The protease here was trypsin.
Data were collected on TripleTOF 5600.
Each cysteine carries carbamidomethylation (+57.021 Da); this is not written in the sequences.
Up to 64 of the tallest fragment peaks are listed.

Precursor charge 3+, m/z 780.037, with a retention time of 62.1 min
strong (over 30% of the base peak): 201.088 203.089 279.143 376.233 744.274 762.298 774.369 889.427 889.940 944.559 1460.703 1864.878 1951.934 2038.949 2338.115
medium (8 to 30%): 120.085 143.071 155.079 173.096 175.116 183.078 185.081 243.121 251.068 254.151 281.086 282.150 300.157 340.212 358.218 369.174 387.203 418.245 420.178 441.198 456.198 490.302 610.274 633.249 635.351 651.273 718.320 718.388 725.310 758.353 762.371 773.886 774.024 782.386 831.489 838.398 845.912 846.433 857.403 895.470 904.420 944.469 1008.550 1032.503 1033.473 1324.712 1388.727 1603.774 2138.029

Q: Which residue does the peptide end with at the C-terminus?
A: That is arginine (R).

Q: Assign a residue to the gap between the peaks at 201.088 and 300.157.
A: Gap: 99.069 | Match: valine (V) | Residue mass: 99.068

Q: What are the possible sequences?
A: EAVSSSSSSQGGHELLM(ox)FEALR
Confidence: very high, 99%

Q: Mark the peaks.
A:
y1+ 175.116
b2-H2O+ 183.078
b2+ 201.088
b3-H2O+ 282.150
b3+ 300.157
b4-H2O+ 369.174
y5+ 635.351
y6-CH4SO+ 718.388
p-H2O+++ 774.024
p-NH3+++ 774.369
y6+ 782.386
y15++ 845.912
y16++ 889.427
y7+ 895.470
y8-CH4SO+ 944.559
y8+ 1008.550
y14+ 1603.774
y17+ 1864.878
y18+ 1951.934
y19+ 2038.949
y20+ 2138.029

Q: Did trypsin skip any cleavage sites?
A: No missed cleavages.

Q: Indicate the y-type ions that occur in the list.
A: y1, y5, y6, y7, y8, y14, y15, y16, y17, y18, y19 and y20.

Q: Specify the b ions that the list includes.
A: b2 and b3.

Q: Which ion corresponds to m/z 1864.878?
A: m/z 1864.878 is identified as y17+, representing the last 17 residues (SSSSQGGHELLMFEALR), charge 1+.